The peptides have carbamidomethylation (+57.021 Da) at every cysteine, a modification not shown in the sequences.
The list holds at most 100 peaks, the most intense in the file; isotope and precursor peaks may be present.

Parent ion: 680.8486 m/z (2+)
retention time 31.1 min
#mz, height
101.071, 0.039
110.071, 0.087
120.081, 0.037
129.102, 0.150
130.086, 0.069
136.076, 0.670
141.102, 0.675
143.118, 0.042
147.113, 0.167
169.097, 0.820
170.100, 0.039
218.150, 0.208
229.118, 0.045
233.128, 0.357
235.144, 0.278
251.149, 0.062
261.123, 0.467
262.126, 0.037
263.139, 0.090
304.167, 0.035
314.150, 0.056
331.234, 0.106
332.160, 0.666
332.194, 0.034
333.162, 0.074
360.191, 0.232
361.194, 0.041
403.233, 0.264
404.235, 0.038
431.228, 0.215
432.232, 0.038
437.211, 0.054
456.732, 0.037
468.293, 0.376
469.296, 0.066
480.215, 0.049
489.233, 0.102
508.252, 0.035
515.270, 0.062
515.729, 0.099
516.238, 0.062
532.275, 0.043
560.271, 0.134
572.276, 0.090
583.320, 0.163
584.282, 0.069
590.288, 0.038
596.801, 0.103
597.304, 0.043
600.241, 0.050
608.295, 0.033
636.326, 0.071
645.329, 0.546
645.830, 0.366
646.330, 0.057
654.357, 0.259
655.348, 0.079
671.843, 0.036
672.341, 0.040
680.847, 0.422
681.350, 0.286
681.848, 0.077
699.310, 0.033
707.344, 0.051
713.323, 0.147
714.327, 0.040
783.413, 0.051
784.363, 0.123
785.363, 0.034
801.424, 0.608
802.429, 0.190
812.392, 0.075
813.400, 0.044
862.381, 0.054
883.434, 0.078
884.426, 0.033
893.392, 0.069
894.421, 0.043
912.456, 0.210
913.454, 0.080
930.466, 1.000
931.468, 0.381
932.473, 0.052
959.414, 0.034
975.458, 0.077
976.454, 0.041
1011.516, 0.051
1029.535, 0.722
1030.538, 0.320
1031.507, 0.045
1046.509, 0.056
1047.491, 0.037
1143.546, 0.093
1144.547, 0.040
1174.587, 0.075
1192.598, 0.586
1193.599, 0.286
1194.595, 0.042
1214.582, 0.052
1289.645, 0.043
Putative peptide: APYVEFADHLAK
Reliability: very high
Molecular formula: C64H93N15O18
Theoretical neutral mass: 1359.6823 Da
Matched intensity: 90%
Protein match: Small ribosomal subunit protein uS5 (NEZAVI_LOCUS8992, A0A9P0MK10)
Protein's organism: Nezara viridula
Neutral mass: 1359.683 Da
Order not shown by the fragments: none
Ion assignments:
110.071 imm(H)
120.081 imm(F)
129.102 y1-18
130.086 y1-17
136.076 imm(Y)
141.102 a2
147.113 y1
169.097 b2
170.100 b2 isotope
218.150 y2
229.118 int. VE
233.128 int. PY-28
235.144 int. YV-28
251.149 int. HL
261.123 int. PY
262.126 int. PY isotope
263.139 int. YV
304.167 a3
314.150 b3-18
331.234 y3
332.160 b3
333.162 b3 isotope
360.191 int. PYV
361.194 int. PYV isotope
403.233 a4
404.235 a4 isotope
431.228 b4
432.232 b4 isotope
437.211 int. ADHL
456.732 y8-18^2+
468.293 y4
469.296 y4 isotope
489.233 int. PYVE
515.270 y9^2+
515.729 b9^2+
532.275 a5
560.271 b5
572.276 b10^2+
583.320 y5
596.801 y10^2+
597.304 y10^2+ isotope
636.326 y11-18^2+
645.329 y11^2+
645.830 y11^2+ isotope
646.330 y11^2+ 2nd isotope
654.357 y6
671.843 precursor-18^2+
672.341 precursor-18^2+ isotope
680.847 precursor^2+
681.350 precursor^2+ isotope
681.848 precursor^2+ 2nd isotope
707.344 b6
783.413 y7-18
801.424 y7
802.429 y7 isotope
912.456 y8-18
913.454 y8-18 isotope
930.466 y8
931.468 y8 isotope
932.473 y8 2nd isotope
1011.516 y9-18
1029.535 y9
1030.538 y9 isotope
1143.546 b10
1144.547 b10 isotope
1174.587 y10-18
1192.598 y10
1193.599 y10 isotope
1194.595 y10 2nd isotope
1214.582 b11
1289.645 y11

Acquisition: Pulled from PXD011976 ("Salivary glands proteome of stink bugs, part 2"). The sample was obtained from Nezara viridula. Experimental condition: material: salivary glands; sex and stage: mature female; extract: soluble protein extract, trypsin digest. Proteins were proteolysed with trypsin. Measurements were performed with Q Exactive Plus as the instrument.